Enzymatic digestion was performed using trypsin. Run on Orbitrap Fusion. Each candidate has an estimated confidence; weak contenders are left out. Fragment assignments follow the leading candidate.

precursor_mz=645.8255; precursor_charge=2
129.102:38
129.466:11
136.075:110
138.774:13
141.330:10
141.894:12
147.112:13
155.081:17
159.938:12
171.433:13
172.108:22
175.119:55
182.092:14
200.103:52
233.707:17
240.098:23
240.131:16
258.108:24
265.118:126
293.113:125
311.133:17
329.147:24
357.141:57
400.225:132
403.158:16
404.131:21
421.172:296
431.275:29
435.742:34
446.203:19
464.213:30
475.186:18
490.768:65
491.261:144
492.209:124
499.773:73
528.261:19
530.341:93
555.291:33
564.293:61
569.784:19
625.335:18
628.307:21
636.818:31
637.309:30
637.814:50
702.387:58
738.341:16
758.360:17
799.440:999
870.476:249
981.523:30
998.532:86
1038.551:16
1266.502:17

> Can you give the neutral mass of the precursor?
Subtract 1.00728 from the m/z and multiply the result by 2: 1289.636 Da.

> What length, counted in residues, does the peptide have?
11 residues in total.

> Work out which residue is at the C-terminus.
That is arginine (R).

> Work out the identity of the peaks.
175.12 y(1)+ +R, 431.28 y(3)+ +QK, 530.34 y(4)+ +V, 702.39 y(6)+ +GD, 799.44 y(7)+ +P, 400.23 y(7)++, 870.48 y(8)+ +A, 435.74 y(8)++, 998.53 y(9)+ +Q, 499.77 y(9)++, 564.29 y(10)++ +E, 293.11 b(2)+ +YE, 421.17 b(3)+ +Q, 492.21 b(4)+ +A, 490.77 y(9)-H2O++, 491.26 y(9)-NH3++, 555.29 y(10)-H2O++, 403.16 b(3)-H2O+, 475.19 b(4)-NH3+, 265.12 a(2)+, 464.21 a(4)+, 636.82 precursor-H2O++, 637.31 precursor-NH3++, 155.08 int(PG), 172.11 int(QA-CO), 200.10 int(QA), 240.10 int(EQ-H2O), 258.11 int(EQ), 311.13 int(EQA-H2O), 329.15 int(EQA), 136.08 Y immonium

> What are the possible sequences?
1) YEQAPGDVQKR [secure]

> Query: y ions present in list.
y1, y3, y4, y6, y7, y8, y9 and y10.

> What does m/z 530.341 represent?
The identity of the m/z 530.341 peak is y(4)+: the last 4 residues (VQKR), charge 1+.

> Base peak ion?
m/z 799.440 is due to y(7)+, that is, the last 7 residues (PGDVQKR), charge 1+.